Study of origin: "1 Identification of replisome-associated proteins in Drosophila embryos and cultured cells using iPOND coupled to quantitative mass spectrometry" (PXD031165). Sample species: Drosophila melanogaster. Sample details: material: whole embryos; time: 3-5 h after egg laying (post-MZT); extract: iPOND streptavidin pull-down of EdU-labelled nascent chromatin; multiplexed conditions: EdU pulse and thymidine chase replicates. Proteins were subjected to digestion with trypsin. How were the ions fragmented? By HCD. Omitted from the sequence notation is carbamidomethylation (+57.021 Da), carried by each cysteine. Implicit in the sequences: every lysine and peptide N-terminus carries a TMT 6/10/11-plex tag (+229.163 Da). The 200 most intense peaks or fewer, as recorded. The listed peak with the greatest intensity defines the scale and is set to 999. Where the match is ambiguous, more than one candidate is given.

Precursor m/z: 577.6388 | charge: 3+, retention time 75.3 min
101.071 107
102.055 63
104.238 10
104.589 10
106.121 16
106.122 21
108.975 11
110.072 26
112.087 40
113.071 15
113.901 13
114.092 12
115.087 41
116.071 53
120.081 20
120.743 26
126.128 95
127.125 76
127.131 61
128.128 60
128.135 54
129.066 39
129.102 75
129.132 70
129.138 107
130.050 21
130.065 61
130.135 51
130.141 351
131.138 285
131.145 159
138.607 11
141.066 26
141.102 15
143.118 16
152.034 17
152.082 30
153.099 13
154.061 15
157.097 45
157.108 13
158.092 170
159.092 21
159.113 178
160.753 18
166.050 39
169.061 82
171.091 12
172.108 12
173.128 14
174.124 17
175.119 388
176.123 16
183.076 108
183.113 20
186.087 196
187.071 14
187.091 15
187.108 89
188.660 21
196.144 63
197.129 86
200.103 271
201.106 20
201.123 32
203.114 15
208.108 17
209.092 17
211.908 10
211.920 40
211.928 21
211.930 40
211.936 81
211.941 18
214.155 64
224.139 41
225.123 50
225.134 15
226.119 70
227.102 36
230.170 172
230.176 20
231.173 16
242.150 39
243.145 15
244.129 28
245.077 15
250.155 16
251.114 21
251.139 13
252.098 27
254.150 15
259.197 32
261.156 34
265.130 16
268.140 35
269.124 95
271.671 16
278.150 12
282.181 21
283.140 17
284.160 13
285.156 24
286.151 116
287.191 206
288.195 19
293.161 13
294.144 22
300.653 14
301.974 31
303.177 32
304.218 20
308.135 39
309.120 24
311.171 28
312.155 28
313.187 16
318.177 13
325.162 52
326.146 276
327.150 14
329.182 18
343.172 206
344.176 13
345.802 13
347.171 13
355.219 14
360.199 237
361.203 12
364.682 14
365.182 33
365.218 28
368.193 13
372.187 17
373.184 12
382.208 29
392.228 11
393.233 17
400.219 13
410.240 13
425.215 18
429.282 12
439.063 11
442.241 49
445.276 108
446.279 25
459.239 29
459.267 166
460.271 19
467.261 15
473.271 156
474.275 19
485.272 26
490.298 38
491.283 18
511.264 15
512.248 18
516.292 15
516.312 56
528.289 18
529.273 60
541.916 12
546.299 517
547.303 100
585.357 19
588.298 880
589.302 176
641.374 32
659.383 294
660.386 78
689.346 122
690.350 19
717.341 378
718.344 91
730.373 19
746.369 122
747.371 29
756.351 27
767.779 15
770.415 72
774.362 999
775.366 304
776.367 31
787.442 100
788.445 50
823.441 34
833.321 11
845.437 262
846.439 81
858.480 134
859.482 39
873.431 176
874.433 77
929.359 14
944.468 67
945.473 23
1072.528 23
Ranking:
1. GWDEGVAQLSVGQR, probability 99%
Monoisotopic mass: 1729.8950 Da | Intensity explained: 79% | Bonds covered: 13 of 13 | Measured neutral mass: 1729.895 Da
Ions assigned:
101.071,immonium Q
102.055,immonium E
112.087,immonium R-NH3
126.128,reporter ion
127.125,reporter ion
127.131,reporter ion
128.128,reporter ion
128.135,reporter ion
129.102,int(GV-CO)
129.132,reporter ion
129.138,reporter ion
130.135,reporter ion
130.141,reporter ion
131.138,reporter ion
131.145,reporter ion
157.097,int(GV)
157.108,y1-H2O
158.092,y1-NH3
159.092,immonium W
159.113,int(SV-CO)
169.061,int(EG-H2O)
172.108,int(AQ-CO)
173.128,int(LS-CO)
175.119,y1
176.123,y1 isotope
183.113,int(LS-H2O)
186.087,int(GQ)
187.071,int(EG)
187.091,int(GQ) isotope
187.108,int(SV)
200.103,int(AQ)
201.106,int(AQ) isotope
201.123,int(LS)
214.155,int(QL-CO)
226.119,int(SVG-H2O)
230.170,intact tag
231.173,intact tag isotope
242.150,int(QL)
244.129,int(SVG)
245.077,int(DE)
259.197,a1
285.156,int(VGQ)
286.151,y2-NH3
287.191,b1
288.195,b1 isotope
303.177,y2
311.171,int(QLS-H2O)
313.187,int(AQL)
329.182,int(QLS)
343.172,y3-NH3
344.176,y3-NH3 isotope
360.199,y3
361.203,y3 isotope
372.187,int(SVGQ)
400.219,int(AQLS)
442.241,y4-NH3
445.276,a2
446.279,a2 isotope
459.267,y4
460.271,y4 isotope
473.271,b2
474.275,b2 isotope
528.289,y5-H2O
529.273,y5-NH3
546.299,y5
547.303,y5 isotope
588.298,b3
589.302,b3 isotope
641.374,y6-H2O
659.383,y6
660.386,y6 isotope
689.346,a4
690.350,a4 isotope
717.341,b4
718.344,b4 isotope
746.369,a5
747.371,a5 isotope
756.351,b5-H2O
770.415,y7-NH3
774.362,b5
775.366,b5 isotope
776.367,b5 2nd isotope
787.442,y7
788.445,y7 isotope
845.437,a6
846.439,a6 isotope
858.480,y8
859.482,y8 isotope
873.431,b6
874.433,b6 isotope
944.468,b7
945.473,b7 isotope
1072.528,b8